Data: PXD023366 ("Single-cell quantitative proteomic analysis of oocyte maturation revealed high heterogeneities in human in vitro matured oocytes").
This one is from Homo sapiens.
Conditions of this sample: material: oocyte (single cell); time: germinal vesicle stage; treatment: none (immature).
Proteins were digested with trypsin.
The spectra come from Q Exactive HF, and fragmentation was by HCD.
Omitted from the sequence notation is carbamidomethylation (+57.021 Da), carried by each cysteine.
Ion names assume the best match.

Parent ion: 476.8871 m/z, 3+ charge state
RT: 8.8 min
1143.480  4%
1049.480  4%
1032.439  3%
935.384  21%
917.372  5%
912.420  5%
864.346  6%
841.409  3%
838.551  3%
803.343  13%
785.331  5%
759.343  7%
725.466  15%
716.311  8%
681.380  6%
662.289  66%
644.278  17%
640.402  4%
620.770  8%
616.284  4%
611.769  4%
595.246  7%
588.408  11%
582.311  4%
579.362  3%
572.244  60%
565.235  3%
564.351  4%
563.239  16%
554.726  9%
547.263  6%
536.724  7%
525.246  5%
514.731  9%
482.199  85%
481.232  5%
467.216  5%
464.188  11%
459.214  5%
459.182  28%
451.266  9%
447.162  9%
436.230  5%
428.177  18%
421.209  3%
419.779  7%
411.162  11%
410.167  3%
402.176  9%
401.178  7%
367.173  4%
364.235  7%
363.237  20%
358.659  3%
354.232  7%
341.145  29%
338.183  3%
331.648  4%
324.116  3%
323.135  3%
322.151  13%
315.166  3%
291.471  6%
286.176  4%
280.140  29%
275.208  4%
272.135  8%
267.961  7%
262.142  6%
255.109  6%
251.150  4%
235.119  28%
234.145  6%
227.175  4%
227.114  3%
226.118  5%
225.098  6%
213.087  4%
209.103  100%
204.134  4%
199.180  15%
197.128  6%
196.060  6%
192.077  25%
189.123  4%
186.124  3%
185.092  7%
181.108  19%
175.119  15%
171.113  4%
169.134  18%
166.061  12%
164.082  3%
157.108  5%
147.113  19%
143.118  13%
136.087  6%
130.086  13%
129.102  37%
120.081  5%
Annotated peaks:
- 189.123: y2 +VA
- 286.176: y3 +P
- 209.103: b2 +AH
- 280.140: b3 +A
- 367.173: b4 +S
- 482.199: b5 +D
- 716.311: b7 +PH
- 358.659: b7^2+
- 803.343: b8 +S
- 402.176: b8^2+
- 514.731: b10^2+ +PQ
- 1143.480: b11 +D
- 572.244: b11^2+
- 620.770: b12^2+ +P
- 171.113: y2-18
- 464.188: b5-18
- 785.331: b8-18
- 563.239: b11-18^2+
- 611.769: b12-18^2+
- 181.108: a2
- 322.151: PHS internal
- 341.145: PQD internal
- 411.162: HASD internal
- 428.177: SPQD internal
- 547.263: PHSPQ internal
- 662.289: PHSPQD internal
Candidate sequences:
* AHASDPHSPQDPVA - high, 99%
Mods: none | Calculated mass: 1427.6430 Da | Precursor mass error: -2.4 ppm | Intensity explained: 47% | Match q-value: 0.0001 | Protein: Oocyte-expressed protein homolog (OOEP, A6NGQ2) | Species: Homo sapiens | Measured neutral mass: 1427.639 Da | Order not fixed by the main ion series: A1-H2, P6-H7, P9-Q10, V13-A14
Further peaks fit a co-eluting peptide: ILHSLLKK, 2+, precursor 476.32. Ions: y1 147.113, b2 227.175, y2 275.208, b3 364.235, b4 451.266, b5 564.351, y5 588.408, y6 725.466, y7 838.551